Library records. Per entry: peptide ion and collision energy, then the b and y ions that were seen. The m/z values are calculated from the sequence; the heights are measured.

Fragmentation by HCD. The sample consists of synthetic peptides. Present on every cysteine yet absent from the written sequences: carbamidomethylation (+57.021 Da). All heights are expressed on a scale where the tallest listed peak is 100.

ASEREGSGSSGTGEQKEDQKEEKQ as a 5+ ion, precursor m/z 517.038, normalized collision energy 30
147.076 61 y1+
159.076 62 b2+
275.171 21 y2+
287.135 6 b5++
288.119 3 b3+
302.151 3 y7+++
315.646 3 b6++
331.179 11 y5++
345.165 12 y8+++
359.162 6 b7++
395.209 77 y6++
404.214 19 y3+
430.549 6 y10+++
431.188 8 b9++
444.220 10 b4+
452.722 11 y7++
474.704 3 b10++
492.571 23 y12+++
517.243 13 y8++
526.253 50 y13+++
533.257 38 y4+
545.260 72 y14+++
573.263 10 b5+
574.271 100 y15+++
581.291 17 y9++
603.282 31 y16+++
622.289 21 y17+++
630.284 35 b6+
645.320 27 y10++
651.299 8 y18+++
661.352 15 y5+
709.842 16 y11++
717.316 23 b7+
738.352 100 y12++
774.338 30 b8+
788.876 41 y13++
808.369 13 y22+++
817.387 81 y14++
860.903 44 y15++
861.370 58 b9+
904.419 15 y16++
904.437 15 y7+
948.402 4 b10+
1005.423 4 b11+
1033.480 7 y8+

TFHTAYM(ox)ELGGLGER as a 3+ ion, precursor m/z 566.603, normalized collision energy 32
175.119 4 y1+
237.637 1 y4++
249.123 1 b2+
304.162 1 y2+
351.201 2 y7++
361.183 12 y3+
386.182 4 b3+
434.687 5 b7++
474.267 4 y4+
487.230 3 b4+
499.208 8 b8++
531.289 17 y5+
555.750 1 b9++
558.267 7 b5+
588.310 100 y6+
701.394 15 y7+
721.330 14 b6+
830.437 13 y8+
868.366 9 b7+
997.408 20 b8+
1224.535 1 b11+

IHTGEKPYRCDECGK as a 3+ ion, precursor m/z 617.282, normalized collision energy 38
147.113 17 y1+
204.134 28 y2+
251.150 100 b2+
352.198 9 b3+
364.165 21 y3+
493.208 15 y4+
592.745 20 y9++
656.792 34 y10++
749.824 33 y12++
768.265 4 y6+
800.348 79 y13++
924.366 5 y7+
1184.482 61 y9+